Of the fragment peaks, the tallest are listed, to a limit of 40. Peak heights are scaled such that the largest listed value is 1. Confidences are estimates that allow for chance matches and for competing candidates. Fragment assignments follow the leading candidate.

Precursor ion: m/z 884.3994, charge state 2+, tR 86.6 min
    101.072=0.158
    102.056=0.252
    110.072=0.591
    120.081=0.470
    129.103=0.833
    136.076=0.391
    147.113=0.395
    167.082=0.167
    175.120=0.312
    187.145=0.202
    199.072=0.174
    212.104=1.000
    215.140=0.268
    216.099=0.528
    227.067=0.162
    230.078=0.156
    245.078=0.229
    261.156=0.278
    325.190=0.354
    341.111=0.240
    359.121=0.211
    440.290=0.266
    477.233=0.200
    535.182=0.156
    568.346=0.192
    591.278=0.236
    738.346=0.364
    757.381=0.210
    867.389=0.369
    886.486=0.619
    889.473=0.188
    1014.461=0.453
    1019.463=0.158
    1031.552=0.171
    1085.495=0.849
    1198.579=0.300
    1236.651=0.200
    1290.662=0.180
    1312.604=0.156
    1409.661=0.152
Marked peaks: {"102.056": "a1", "120.081": "imm(F)", "129.103": "y1-H2O", "147.113": "y1", "212.104": "int NP", "227.067": "b2-H2O", "230.078": "int DN", "245.078": "b2", "261.156": "y2", "325.190": "int PNI", "341.111": "b3-H2O", "359.121": "b3", "477.233": "y4", "591.278": "y5", "738.346": "y6", "867.389": "y7", "1014.461": "y8", "1085.495": "y9", "1198.579": "y10"}
Candidates:
1. EDNPNIAFEFNSENK - confident, 99%
PTMs: none
Taxon: Candida albicans
Observed mass: 1766.784 Da
Residues the ladder does not order: E1-D2, P4-N5, S12-E13

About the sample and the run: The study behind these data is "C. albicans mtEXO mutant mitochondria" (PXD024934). Material from Candida albicans was analysed. Experimental condition: material: isolated mitochondria; extract: FASP trypsin digest. Proteolysis: trypsin. The peptide ions were fragmented by HCD; the mass spectrometer was LTQ Orbitrap Elite.